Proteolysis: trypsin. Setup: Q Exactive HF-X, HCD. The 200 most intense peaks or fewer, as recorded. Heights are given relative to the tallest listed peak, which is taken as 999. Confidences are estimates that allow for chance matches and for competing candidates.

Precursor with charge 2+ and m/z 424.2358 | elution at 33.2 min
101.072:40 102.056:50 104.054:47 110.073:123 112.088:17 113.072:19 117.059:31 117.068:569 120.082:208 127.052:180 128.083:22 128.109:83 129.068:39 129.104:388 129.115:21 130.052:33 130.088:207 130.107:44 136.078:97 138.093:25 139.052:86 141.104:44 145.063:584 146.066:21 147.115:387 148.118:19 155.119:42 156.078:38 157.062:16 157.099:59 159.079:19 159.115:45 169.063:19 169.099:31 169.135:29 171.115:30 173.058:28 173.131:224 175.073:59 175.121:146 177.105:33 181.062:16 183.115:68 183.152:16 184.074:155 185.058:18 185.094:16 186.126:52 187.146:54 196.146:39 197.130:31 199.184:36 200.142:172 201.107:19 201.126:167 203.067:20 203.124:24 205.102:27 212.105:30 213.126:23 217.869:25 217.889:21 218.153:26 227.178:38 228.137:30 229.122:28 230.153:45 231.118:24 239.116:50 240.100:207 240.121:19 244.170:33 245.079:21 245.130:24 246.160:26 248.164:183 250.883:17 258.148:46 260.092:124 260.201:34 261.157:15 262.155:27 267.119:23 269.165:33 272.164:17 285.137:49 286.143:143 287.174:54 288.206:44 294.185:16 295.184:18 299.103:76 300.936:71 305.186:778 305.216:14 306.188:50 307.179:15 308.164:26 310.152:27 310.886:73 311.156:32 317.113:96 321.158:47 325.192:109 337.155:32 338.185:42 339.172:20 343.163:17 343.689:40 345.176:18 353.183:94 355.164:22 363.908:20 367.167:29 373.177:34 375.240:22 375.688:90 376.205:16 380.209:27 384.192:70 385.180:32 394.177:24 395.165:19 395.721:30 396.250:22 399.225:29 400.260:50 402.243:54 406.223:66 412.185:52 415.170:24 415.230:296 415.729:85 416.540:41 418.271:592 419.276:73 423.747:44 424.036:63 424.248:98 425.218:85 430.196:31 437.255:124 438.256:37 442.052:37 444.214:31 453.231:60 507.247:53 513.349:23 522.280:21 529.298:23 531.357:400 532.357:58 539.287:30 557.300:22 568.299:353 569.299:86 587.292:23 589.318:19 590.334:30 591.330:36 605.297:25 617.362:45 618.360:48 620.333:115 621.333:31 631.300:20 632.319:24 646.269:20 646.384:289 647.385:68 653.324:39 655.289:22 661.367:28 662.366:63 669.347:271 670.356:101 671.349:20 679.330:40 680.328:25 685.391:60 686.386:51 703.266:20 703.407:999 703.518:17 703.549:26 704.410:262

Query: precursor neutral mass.
846.457 Da, the result of (m/z minus 1.00728) times 2.

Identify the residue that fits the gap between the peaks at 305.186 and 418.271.
Taking the difference yields 113.085, in agreement with leucine or isoleucine (L/I), residue mass 113.084.

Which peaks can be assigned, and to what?
147.115 is y(1); 248.164 is y(2); 305.186 is y(3); 418.271 is y(4); 531.357 is y(5); 646.384 is y(6); 703.407 is y(7); 395.721 is y(8)^2; 145.063 is b(2); 317.113 is b(4); 430.196 is b(5); 129.104 is y(1)-H2O; 130.088 is y(1)-NH3; 230.153 is y(2)-H2O; 287.174 is y(3)-H2O; 400.260 is y(4)-H2O; 201.126 is y(4)-NH3^2; 513.349 is y(5)-H2O; 685.391 is y(7)-H2O; 686.386 is y(7)-NH3; 127.052 is b(2)-H2O; 184.074 is b(3)-H2O; 299.103 is b(4)-H2O; 412.185 is b(5)-H2O; 117.068 is a(2); 415.230 is precursor-H2O^2; 159.079 is internal GT; 171.115 is internal LG; 173.058 is internal GD; 199.184 is internal IL-CO; 227.178 is internal IL; 229.122 is internal DI; 260.092 is internal SGD; 272.164 is internal LGT; 286.143 is internal GDI; 373.177 is internal SGDI; 146.066 is b(2)+i; 148.118 is y(1)+i; 306.188 is y(3)+i; 415.729 is precursor-H2O^2+i; 419.276 is y(4)+i; 532.357 is y(5)+i; 647.385 is y(6)+i; 704.410 is y(7)+i

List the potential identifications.
GSGDILGTK [99%]

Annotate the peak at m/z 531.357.
What appears at m/z 531.357 is y(5), namely the last 5 residues (ILGTK), charge 1+.